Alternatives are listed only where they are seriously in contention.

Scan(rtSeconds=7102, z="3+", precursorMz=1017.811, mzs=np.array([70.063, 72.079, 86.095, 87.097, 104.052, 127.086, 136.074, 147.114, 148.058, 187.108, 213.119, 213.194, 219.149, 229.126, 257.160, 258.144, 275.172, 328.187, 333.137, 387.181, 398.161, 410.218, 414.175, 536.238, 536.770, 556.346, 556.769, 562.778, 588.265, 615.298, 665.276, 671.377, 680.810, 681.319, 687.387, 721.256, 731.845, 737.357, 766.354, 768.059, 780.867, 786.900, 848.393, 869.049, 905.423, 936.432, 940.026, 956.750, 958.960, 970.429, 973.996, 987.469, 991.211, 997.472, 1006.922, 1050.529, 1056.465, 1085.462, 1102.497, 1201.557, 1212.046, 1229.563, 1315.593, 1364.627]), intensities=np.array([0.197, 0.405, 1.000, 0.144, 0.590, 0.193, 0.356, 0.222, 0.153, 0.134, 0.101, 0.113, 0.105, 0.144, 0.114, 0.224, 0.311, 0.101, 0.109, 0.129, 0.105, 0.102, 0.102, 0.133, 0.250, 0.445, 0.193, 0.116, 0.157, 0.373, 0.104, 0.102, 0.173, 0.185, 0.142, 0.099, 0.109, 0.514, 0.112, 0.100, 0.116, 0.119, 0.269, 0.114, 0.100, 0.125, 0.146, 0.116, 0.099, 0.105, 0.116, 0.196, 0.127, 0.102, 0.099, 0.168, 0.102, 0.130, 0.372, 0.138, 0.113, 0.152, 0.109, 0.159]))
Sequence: unassigned

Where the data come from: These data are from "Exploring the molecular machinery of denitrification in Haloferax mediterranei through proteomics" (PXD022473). Species sampled: Haloferax mediterranei ATCC 33500. Peptides were produced with trypsin as the protease. Note that fragmentation was by CID.